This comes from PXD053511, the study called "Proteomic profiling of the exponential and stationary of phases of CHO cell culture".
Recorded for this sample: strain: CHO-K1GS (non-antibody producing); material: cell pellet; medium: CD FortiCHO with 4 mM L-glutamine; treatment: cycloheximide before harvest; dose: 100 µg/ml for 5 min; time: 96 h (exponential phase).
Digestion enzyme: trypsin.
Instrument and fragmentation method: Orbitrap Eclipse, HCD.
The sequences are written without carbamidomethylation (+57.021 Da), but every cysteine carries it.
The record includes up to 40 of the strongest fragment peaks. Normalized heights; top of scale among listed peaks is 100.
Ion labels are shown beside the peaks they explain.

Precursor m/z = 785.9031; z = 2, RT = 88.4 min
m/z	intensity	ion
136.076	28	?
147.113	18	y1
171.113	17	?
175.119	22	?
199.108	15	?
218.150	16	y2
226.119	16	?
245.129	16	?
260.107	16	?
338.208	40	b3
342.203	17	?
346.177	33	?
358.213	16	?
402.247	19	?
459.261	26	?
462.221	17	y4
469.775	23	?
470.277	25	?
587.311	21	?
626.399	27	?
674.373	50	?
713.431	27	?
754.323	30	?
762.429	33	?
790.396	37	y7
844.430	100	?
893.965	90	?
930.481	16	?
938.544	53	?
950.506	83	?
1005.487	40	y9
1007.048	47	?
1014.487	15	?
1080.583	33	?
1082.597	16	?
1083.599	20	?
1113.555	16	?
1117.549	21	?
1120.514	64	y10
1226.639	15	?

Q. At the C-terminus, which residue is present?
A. K, that is, lysine.

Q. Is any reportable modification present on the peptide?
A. Yes, it bears cyclisation to pyroglutamate on the N-terminus.

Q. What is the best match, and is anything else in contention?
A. (pyro)-QLLLDSQSQLDEAK
Assignment confidence: near certain, 99%
Likely co-fragmented peptide: MAGIFDVNTCYGSPQSPQLIR/3 at m/z 785.38, with 175.12 y1 | 260.11 b3 | 626.40 y5 | 713.43 y6 | 938.54 y8 | 1082.60 y10